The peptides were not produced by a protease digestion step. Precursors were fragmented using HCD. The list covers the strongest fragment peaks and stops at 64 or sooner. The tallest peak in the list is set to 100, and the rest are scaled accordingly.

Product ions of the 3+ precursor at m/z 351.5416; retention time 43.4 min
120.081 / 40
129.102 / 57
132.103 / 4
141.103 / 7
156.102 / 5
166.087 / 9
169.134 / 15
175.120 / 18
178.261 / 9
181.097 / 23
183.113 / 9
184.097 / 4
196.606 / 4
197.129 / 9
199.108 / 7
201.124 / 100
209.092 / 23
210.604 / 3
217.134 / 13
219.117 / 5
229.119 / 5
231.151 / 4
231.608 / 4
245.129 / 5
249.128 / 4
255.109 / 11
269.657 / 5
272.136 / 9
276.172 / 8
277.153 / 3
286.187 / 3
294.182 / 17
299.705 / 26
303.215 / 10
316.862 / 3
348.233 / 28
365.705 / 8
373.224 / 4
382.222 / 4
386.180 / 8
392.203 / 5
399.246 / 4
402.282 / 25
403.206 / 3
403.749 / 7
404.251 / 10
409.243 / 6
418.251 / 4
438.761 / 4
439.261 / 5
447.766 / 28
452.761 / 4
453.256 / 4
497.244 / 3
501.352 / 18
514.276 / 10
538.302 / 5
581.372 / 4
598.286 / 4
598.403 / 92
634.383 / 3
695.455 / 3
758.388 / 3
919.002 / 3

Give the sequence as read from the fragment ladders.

Converting the precursor at m/z 351.5416 (3+) to neutral mass gives 1051.603 Da.

y series, C-terminal residue first, counted from water plus a proton (19.018):
y1 175.120: +156.102 = R
y2 303.215: +128.095 = K
y3 402.282: +99.067 = V
y4 501.352: +99.070 = V
y5 598.403: +97.051 = P
y6 695.455: +97.052 = P
How far from the last y ion to MH+? 357.16 = residues left unassigned

From these steps alone: [357.16]PPVVKR.

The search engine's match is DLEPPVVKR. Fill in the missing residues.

DLE weighs 357.154, for the gap of 357.16.
Its calculated mass is 1051.603 Da, and the precursor gives 1051.603.

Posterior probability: 99%
Peak identities:
- y1, 175.120
- y2, 303.215
- y3, 402.282
- y4, 501.352
- y5, 598.403
- y5 2+, 299.705
- y6, 695.455
- y6 2+, 348.233
- b2, 229.119
- y2-NH3, 286.187
- y5-NH3, 581.372
- y7-H2O 2+, 403.749
- a2, 201.124
- internal PV-CO, 169.134
- internal PV, 197.129
- internal PPV, 294.182